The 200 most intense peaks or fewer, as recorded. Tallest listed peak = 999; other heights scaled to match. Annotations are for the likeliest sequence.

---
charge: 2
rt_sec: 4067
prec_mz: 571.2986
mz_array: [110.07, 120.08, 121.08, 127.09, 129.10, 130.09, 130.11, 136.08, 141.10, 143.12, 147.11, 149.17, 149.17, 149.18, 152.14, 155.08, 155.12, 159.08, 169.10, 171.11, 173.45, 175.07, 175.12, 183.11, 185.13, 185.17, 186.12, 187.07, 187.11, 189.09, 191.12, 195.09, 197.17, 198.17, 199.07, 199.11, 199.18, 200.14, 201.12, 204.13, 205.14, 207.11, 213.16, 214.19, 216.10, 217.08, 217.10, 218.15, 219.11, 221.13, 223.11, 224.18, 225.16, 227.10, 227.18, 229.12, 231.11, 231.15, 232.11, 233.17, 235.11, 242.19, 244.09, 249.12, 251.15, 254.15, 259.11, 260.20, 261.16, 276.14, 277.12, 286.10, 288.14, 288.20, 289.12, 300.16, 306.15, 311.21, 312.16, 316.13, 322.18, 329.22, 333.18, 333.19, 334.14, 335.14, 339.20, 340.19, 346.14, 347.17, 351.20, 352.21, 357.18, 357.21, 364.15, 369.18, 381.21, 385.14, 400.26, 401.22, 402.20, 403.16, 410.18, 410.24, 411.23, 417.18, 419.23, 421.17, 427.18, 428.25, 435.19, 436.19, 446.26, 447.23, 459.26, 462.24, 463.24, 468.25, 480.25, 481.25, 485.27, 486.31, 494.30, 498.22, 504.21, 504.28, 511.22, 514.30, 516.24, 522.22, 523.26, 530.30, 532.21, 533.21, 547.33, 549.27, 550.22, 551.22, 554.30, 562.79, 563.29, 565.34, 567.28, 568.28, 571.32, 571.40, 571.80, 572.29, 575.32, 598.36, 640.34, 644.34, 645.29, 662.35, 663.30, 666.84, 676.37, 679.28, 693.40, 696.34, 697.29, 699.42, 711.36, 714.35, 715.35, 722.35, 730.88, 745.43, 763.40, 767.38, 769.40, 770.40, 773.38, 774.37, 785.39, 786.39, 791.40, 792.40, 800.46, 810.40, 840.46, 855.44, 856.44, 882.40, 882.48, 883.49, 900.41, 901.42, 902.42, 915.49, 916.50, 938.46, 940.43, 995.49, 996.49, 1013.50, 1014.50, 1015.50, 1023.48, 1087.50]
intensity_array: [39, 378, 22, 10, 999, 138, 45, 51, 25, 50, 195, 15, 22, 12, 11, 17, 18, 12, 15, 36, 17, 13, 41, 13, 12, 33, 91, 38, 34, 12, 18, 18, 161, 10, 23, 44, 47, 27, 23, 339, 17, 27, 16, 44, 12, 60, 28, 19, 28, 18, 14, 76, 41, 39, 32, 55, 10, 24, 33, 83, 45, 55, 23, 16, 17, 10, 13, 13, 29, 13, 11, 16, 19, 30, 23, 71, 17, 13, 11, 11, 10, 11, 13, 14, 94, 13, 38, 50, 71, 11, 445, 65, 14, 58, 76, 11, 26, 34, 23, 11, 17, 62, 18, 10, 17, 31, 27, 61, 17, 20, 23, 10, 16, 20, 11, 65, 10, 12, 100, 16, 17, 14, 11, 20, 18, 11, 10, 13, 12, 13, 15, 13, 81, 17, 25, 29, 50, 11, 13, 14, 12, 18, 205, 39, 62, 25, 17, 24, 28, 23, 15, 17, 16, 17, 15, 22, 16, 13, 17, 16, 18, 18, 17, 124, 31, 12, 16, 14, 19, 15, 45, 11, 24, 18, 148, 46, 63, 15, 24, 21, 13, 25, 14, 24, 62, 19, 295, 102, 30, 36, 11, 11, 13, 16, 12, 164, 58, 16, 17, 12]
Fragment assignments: 129.10 (y1-H2O) | 351.20 (y3) | 120.08 (F immonium) | 204.13 (y2) | 900.41 (y8) | 567.28 (y5) | 147.11 (y1) | 1013.50 (y9) | 785.39 (y7) | 130.09 (y1-NH3) | 714.35 (y6) | 901.42 (y8 isotope) | 480.25 (y4) | 334.14 (int DAF) | 186.12 (y2-H2O) | 224.18 (b2-H2O) | 364.15 (int FSE) | 346.14 (int FSE-H2O) | 300.16 (int LDA) | 352.21 (y3 isotope) | 462.24 (y4-H2O) | 791.40 (b7) | 421.17 (int DAFS) | 217.08 (int SE) | 357.21 (b3) | 1014.50 (y9 isotope) | 242.19 (b2) | 229.12 (int LD) | 340.19 (b3-NH3) | 786.39 (y7 isotope) | 235.11 (int FS) | 130.11 (y1-H2O isotope) | 214.19 (a2) | 225.16 (b2-NH3) | 568.28 (y5 isotope) | 187.07 (int DA) | 339.20 (b3-H2O) | 187.11 (y2-NH3) | 715.35 (y6 isotope) | 902.42 (y8 2nd isotope) | 549.27 (y5-H2O) | 217.10 (int FS-H2O) | 219.11 (int AF) | 575.32 (b5) | 207.11 (int FS-CO) | 547.33 (a5) | 773.38 (b7-H2O) | 882.40 (y8-H2O) | 400.26 (a4) | 435.19 (int AFSE) | 201.12 (int LD-CO) | 199.07 (int SE-H2O) | 121.08 (F immonium isotope) | 447.23 (int LDAF) | 428.25 (b4) | 288.14 (int AFS-H2O) | 763.40 (a7) | 191.12 (int AF-CO) | 774.37 (b7-NH3) | 205.14 (y2 isotope) | 411.23 (b4-NH3) | 644.34 (b6-H2O) | 662.35 (b6) | 306.15 (int AFS) | 995.49 (b9) | 249.12 (int EF-CO) | 481.25 (y4 isotope) | 1015.50 (y9 2nd isotope) | 696.34 (y6-H2O) | 792.40 (b7 isotope) | 767.38 (y7-H2O) | 562.79 (p-NH3^2+) | 333.19 (y3-H2O) | 259.11 (int EF-H2O) | 335.14 (int DAF isotope) | 159.08 (int DA-CO) | 563.29 (p-NH3^2+ isotope) | 996.49 (b9 isotope) | 189.09 (int SE-CO) | 329.22 (a3) | 938.46 (b8) | 277.12 (int EF) | 511.22 (int FSEF) | 463.24 (y4-H2O isotope) | 410.24 (b4-H2O) | 436.19 (int AFSE isotope)
Potential peptides:
- KLDAFSEFGK	very high, 99%
Monoisotopic mass: 1140.5815 Da; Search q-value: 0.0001; Organism: Fusobacterium nucleatum; Observed mass: 1140.583 Da

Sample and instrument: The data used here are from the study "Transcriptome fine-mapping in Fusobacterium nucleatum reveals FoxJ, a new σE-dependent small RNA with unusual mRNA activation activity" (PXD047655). Taxonomy: Fusobacterium nucleatum subsp. nucleatum ATCC 23726. Experimental condition: strain: ATCC 23726; material: cells; genome: NZ_CP028109.1. Cleavage enzyme: trypsin. Instrument = Orbitrap Fusion; fragmentation = HCD.